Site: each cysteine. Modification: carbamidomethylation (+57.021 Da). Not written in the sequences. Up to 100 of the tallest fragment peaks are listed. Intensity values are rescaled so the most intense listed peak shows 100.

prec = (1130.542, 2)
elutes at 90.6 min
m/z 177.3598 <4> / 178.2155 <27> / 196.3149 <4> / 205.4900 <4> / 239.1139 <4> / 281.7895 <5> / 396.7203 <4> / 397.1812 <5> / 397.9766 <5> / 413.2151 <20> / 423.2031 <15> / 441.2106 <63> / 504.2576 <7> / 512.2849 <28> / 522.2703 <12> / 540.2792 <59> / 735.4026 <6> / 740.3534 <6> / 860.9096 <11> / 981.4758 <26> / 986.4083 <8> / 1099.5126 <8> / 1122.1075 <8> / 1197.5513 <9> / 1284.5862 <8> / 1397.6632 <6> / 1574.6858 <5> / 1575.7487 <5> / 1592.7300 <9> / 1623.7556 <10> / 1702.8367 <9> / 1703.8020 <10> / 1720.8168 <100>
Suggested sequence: TTTHVPPELGQIMDSETFEK - highly likely, 90%
Mods: none; Molecular formula: C98H154N24O35S; Bond coverage: 8 of 19; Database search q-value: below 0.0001; Protein: CAAX prenyl protease 1 homolog (ZMPSTE24, O75844); Precursor neutral mass: 2259.069 Da
Matched peaks: 740.35: y6, 986.41: y8, 1099.51: y9, 1284.59: y11, 1397.66: y12, 1623.76: y14, 1720.82: y15, 860.91: y15^2+, 441.21: b4, 540.28: b5, 1703.80: y15-NH3, 423.20: b4-H2O, 522.27: b5-H2O, 413.22: a4, 512.28: a5, 239.11: int TH

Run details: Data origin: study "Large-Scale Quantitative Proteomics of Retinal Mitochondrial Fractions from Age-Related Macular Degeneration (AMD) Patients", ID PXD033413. organism=Homo sapiens. Sample details: material: retinal pigment epithelium, organelle-enriched fraction; clinical group: no AMD (Minnesota Grading System stage 1). Proteolysis: trypsin. Run on Orbitrap Fusion Lumos.